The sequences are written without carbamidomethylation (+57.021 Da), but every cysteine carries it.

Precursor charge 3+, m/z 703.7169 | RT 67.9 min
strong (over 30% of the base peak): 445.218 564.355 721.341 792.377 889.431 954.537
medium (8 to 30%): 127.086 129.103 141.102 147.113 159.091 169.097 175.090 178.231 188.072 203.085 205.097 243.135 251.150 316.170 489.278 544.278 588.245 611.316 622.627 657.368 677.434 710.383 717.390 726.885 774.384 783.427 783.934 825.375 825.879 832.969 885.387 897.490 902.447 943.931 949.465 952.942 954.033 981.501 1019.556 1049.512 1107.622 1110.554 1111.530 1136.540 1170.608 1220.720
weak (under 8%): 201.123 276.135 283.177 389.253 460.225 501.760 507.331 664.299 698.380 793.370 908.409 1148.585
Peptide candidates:
  AMLEVLGPKPALPAGTEDTAK, 0.99
Modified residues: none
Chemical formula: C93H157N23O30S
Calculated monoisotopic mass: 2108.1187 Da
Precursor mass error: +4.8 ppm
Share of listed intensity explained: 59%
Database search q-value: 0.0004
Organism: Bos taurus
Peptide ends: one end was not made by the enzyme
Residues whose order the peaks leave open: P8-K9, P10-A11, G15-A20
Ion assignments: 129.103 is y1-H2O, 141.102 is int PA-CO, 147.113 is y1, 169.097 is int PA, 175.090 is a2, 201.123 is y2-NH3, 203.085 is b2, 243.135 is int LE, 283.177 is int GPK, 316.170 is b3, 445.218 is b4, 501.760 is y10^2, 507.331 is int PKPAL, 544.278 is b5, 657.368 is b6, 698.380 is y14^2, 721.341 is y7, 726.885 is y15^2, 783.427 is y16^2, 783.934 is y16^2 iso1, 792.377 is y8, 832.969 is y17^2, 889.431 is y9, 897.490 is y18^2, 954.033 is y19^2, 954.537 is y19^2 iso1, 1019.556 is y20^2, 1107.622 is b11, 1170.608 is y12, 1220.720 is b12

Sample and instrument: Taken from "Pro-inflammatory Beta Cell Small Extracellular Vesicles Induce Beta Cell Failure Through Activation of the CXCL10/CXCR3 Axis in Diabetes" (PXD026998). Source species: Mus musculus. Digestion was done with trypsin. MS instrument: Orbitrap Fusion Lumos | fragmentation: HCD.